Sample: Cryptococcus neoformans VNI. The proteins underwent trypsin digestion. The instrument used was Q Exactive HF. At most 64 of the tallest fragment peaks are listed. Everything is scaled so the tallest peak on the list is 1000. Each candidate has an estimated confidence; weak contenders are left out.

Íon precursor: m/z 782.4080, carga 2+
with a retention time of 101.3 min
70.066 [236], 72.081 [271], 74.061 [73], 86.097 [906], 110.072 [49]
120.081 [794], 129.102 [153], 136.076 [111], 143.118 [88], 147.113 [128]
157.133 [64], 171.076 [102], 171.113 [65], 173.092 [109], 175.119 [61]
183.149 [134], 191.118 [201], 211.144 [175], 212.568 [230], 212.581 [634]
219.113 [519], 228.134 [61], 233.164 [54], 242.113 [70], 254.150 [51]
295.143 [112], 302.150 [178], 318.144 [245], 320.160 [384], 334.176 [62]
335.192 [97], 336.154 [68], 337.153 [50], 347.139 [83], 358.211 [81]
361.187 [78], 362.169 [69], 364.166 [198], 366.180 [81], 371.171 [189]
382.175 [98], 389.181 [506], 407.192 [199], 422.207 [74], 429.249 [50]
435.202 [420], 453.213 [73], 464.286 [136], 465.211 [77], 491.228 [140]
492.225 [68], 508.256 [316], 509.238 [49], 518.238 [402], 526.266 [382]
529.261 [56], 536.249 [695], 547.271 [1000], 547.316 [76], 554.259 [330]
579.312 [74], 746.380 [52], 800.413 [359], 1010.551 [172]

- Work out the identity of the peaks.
  147.113 -> y1, 335.192 -> y3, 547.271 -> y5, 800.413 -> y8, 1010.551 -> y10, 579.312 -> y11^2, 219.113 -> b2, 320.160 -> b3, 407.192 -> b4, 554.259 -> b5, 129.102 -> y1-H2O, 529.261 -> y5-H2O, 302.150 -> b3-H2O, 389.181 -> b4-H2O, 536.249 -> b5-H2O, 746.380 -> b7-H2O, 191.118 -> a2, 526.266 -> a5, 173.092 -> internal AT, 183.149 -> internal PL-CO, 211.144 -> internal PL, 254.150 -> internal PGV, 318.144 -> internal TSF-H2O, 336.154 -> internal TSF, 358.211 -> internal FPL, 464.286 -> internal PLPGV, 70.066 -> Imm-P, 72.081 -> Imm-V, 74.061 -> Imm-T, 86.097 -> Imm-L/I, 120.081 -> Imm-F

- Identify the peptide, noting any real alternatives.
    FATSFPLPGVPDTSK	almost certain